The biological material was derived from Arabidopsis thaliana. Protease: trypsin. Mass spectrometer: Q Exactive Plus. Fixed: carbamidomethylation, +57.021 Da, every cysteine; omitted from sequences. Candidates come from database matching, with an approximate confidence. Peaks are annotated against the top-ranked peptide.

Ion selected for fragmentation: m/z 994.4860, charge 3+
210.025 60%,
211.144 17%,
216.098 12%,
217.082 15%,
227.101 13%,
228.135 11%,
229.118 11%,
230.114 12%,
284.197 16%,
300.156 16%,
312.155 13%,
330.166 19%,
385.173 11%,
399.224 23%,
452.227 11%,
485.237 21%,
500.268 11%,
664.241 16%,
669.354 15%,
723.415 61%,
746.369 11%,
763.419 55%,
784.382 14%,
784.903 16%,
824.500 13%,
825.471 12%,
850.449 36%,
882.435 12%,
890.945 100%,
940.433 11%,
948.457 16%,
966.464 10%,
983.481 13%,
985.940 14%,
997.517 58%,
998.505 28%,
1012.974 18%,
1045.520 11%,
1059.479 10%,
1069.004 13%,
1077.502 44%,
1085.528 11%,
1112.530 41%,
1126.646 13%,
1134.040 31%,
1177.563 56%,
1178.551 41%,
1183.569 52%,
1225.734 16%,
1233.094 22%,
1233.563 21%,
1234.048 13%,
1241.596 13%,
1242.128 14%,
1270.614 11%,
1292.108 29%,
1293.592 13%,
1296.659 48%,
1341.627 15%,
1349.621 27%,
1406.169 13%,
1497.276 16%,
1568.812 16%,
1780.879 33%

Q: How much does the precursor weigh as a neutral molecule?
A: Evaluating 3 × (m/z − 1.00728) gives 2980.436 Da.

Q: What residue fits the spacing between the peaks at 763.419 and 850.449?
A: Measured gap 87.030 versus residue mass 87.032: a match to serine (S).

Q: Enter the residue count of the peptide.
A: Number of residues: 27.

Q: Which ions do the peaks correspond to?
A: y(3) +NYR at 452.23, y(6) +PLT at 763.42, y(7) +S at 850.45, y(8) +F at 997.52, y(9) +D at 1112.53, y(10) +A at 1183.57, y(11) +L at 1296.66, y(14) +SGK at 1568.81, y(14)^2 at 784.90, y(16) +PD at 1780.88, y(16)^2 at 890.95, y(17)^2 +D at 948.46, y(18)^2 +E at 1012.97, y(19)^2 +E at 1077.50, y(20)^2 +L at 1134.04, y(21)^2 +S at 1177.56, y(22)^2 +Q at 1241.60, y(23)^2 +T at 1292.11, y(24)^2 +D at 1349.62, y(25)^2 +L at 1406.17, b(3) +VAL at 284.20, b(4) +D at 399.22, b(5) +T at 500.27, y(6)-NH3 at 746.37, y(16)-NH3^2 at 882.44, y(19)-NH3^2 at 1069.00, y(22)-NH3^2 at 1233.09, internal PL at 211.14, internal QS at 216.10, internal DT at 217.08, internal LD at 229.12, internal TQ at 230.11, internal ALD at 300.16, internal LDT-H2O at 312.16, internal LDT at 330.17, internal PDSGK at 485.24

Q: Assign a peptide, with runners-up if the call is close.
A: VALDTQSLEEDPDSGKLADFSPLTNYR
ID confidence: high, 99%
Competing matches: none found

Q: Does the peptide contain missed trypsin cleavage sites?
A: The peptide has 1, after K16.

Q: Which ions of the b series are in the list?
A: b3, b4 and b5.